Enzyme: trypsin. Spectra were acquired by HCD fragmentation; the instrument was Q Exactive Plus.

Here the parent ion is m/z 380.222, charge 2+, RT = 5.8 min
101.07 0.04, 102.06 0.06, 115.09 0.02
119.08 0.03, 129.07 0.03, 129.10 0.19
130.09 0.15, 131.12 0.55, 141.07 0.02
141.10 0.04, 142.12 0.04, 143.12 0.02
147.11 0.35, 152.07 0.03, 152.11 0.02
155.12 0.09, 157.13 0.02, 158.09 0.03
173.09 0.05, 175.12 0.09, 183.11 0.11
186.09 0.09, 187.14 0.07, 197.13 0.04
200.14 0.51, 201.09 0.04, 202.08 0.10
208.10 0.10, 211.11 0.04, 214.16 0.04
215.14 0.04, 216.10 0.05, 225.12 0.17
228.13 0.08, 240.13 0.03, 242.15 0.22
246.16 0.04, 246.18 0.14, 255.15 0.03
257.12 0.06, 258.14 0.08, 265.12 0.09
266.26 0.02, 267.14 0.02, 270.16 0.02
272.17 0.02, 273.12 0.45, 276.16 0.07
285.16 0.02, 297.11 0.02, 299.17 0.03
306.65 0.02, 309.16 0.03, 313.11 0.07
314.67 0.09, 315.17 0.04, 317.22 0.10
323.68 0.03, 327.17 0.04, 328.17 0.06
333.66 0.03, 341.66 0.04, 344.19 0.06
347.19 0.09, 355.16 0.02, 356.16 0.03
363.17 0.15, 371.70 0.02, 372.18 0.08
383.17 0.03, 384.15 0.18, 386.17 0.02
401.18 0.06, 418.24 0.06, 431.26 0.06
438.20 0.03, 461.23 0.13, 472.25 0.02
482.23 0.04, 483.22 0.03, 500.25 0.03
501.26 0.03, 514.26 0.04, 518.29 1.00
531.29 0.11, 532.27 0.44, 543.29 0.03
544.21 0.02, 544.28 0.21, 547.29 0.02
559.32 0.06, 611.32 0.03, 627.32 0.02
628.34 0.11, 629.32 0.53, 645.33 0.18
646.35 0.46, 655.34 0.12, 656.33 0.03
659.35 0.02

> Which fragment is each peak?
101.07 → Q immonium
129.10 → y1-H2O
130.09 → y1-NH3
147.11 → y1
214.16 → a2
225.12 → b2-NH3
242.15 → b2
246.18 → y2
273.12 → SNA internal
285.16 → NAV internal
314.67 → y6-H2O++
315.17 → y6-NH3++
317.22 → y3
323.68 → y6++
401.18 → QSNA internal
431.26 → y4
501.26 → y5-NH3
514.26 → b5
518.29 → y5
628.34 → y6-H2O
629.32 → y6-NH3
646.35 → y6

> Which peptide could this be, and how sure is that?
LQSNAVK
P(correct): 0.99
Could also be: n/a

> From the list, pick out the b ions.
b2 and b5.